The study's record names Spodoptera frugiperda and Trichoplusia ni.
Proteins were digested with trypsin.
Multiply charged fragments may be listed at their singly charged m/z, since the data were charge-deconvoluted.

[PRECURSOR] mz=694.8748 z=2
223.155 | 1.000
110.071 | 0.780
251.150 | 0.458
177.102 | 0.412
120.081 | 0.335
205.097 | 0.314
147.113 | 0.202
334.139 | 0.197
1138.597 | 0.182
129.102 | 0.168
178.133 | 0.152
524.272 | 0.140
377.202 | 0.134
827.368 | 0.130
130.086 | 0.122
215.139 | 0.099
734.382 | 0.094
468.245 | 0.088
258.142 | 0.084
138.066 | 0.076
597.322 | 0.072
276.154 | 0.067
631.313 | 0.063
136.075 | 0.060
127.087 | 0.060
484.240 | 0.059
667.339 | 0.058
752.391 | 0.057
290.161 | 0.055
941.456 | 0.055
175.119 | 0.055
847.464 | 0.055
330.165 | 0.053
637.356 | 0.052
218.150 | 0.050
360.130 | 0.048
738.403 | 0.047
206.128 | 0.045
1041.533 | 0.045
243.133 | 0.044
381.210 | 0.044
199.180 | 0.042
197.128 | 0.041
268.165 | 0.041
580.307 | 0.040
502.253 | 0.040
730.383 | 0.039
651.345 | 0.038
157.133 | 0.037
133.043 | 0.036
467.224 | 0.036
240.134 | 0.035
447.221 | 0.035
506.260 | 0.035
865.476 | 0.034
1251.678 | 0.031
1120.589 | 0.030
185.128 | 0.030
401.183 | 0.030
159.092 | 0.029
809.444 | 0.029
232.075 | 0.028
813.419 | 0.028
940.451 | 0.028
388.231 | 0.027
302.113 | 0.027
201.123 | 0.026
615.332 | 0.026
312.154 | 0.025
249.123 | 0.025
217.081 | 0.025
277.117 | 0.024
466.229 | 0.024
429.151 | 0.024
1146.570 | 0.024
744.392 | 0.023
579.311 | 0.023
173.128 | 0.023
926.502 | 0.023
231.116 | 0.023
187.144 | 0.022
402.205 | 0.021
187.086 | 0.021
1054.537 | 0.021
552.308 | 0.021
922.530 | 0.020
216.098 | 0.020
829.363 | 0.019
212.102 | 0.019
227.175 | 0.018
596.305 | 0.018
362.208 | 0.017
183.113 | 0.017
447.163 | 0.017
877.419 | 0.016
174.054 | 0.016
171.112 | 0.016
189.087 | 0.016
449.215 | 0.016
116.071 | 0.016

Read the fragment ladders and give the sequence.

The precursor ion (m/z 694.8748, charge 2+) has a neutral mass of 1387.735 Da.

Reading from the C-terminal end, the y series starts at water plus a proton (19.018):
y1 147.113: +128.095 = K
y2 276.154: +129.041 = E
y3 377.202: +101.048 = T
y4 524.272: +147.070 = F
y5 637.356: +113.084 = L/I
y6 738.403: +101.047 = T
y7 809.444: +71.041 = A
y8 922.530: +113.086 = L/I
y10 1138.597: +216.067 = a gap that fits D + T, or E + S (order open)
y11 1251.678: +113.081 = L/I
Gap from the last y ion to MH+: 137.06 = H

b ions: N-terminus first, starting mass one proton (1.007):
b2 251.150: +250.143 = a gap that fits H + L/I (order open)
b4 467.224: +216.074 = a gap that fits D + T, or E + S (order open)
b5 580.307: +113.083 = L/I
b6 651.345: +71.038 = A
b7 752.391: +101.046 = T
b8 865.476: +113.085 = L/I

From these steps alone: HL[gap 216.074]LATLFTEK. L = Leu or Ile.

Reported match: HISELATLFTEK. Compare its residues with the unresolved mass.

SE weighs 216.075, for the gap of 216.074.
Whole peptide: calculated 1387.735 Da, measured 1387.735.

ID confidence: 99%
Matched peaks: 110.07 [imm(H)]; 120.08 [imm(F)]; 129.10 [y1-H2O]; 130.09 [y1-NH3]; 147.11 [y1]; 157.13 [internal-LA-CO]; 173.13 [internal-IS-CO]; 183.11 [internal-IS-H2O]; 185.13 [internal-LA]; 187.14 [internal-TL-CO]; 189.09 [internal-SE-CO]; 197.13 [internal-TL-H2O]; 201.12 [internal-IS]; 215.14 [internal-TL]; 217.08 [internal-SE]; 223.16 [a2]; 243.13 [internal-EL]; 249.12 [internal-FT]; 251.15 [b2]; 258.14 [y2-H2O]; 276.15 [y2]; 312.15 [internal-ISE-H2O]; 330.17 [internal-ISE]; 362.21 [internal-TLF]; 377.20 [y3]; 449.22 [b4-H2O]; 467.22 [b4]; 506.26 [y4-H2O]; 524.27 [y4]; 580.31 [b5]; 637.36 [y5]; 651.35 [b6]; 734.38 [b7-H2O]; 738.40 [y6]; 752.39 [b7]; 809.44 [y7]; 847.46 [b8-H2O]; 865.48 [b8]; 922.53 [y8]; 1120.59 [y10-H2O]; 1138.60 [y10]; 1251.68 [y11]